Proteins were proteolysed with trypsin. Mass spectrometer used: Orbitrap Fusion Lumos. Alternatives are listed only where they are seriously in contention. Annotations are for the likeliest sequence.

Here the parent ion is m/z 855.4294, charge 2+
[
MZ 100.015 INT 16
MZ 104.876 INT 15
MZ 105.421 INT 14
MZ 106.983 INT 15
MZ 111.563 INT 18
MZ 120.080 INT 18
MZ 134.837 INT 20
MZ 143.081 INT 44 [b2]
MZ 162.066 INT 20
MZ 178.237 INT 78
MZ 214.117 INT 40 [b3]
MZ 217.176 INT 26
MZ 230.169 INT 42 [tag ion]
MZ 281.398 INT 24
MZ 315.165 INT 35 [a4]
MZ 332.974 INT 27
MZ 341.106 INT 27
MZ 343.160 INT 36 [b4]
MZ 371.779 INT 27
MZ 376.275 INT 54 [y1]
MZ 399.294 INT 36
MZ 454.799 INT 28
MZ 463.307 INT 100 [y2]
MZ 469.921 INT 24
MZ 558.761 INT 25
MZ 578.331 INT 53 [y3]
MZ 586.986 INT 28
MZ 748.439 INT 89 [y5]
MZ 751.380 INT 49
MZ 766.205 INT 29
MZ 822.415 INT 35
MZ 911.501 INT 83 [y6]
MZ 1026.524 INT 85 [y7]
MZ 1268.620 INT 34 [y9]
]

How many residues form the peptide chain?
Residue count: 14.

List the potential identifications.
AAAEVNQDYGLDSK[+229.1629]
Estimated confidence: 0.99
Competing matches: none in contention